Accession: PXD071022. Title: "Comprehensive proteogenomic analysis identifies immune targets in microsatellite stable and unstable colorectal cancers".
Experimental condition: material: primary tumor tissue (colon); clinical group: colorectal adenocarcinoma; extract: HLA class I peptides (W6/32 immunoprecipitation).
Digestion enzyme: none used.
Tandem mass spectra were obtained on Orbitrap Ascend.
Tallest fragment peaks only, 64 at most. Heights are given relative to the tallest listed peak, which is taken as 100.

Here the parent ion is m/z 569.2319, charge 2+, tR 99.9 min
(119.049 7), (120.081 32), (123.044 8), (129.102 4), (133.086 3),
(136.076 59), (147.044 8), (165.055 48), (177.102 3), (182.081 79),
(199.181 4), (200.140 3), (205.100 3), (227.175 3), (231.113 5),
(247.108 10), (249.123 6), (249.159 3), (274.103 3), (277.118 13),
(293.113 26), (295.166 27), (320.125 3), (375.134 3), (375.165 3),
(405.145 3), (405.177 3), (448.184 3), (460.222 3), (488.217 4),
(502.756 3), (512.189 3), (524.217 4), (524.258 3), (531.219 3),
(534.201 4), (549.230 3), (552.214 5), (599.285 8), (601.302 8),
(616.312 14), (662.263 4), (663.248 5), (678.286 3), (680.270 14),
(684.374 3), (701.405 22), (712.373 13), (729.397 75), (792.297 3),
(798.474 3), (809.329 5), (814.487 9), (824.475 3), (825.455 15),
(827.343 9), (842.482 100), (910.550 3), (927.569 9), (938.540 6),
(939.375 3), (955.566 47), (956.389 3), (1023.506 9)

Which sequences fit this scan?
#1 MTDGFQFEY - confident

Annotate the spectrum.
- 120.081: immonium F
- 136.076: immonium Y
- 182.081: y1
- 205.100: a2
- 274.103: internal TDG
- 293.113: y2-H2O
- 320.125: a3
- 405.145: b4
- 405.177: internal QFE
- 448.184: internal DGFQ
- 524.217: a5
- 534.201: b5-H2O
- 552.214: b5
- 662.263: b6-H2O
- 663.248: b6-NH3
- 680.270: b6
- 809.329: b7-H2O
- 827.343: b7
- 956.389: b8

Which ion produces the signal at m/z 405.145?
m/z 405.145 = b4; the first 4 residues (MTDG), charge 1+.

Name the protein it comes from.
Collagen alpha-1(I) chain (COL1A1, P02452), residues 1330 to 1338.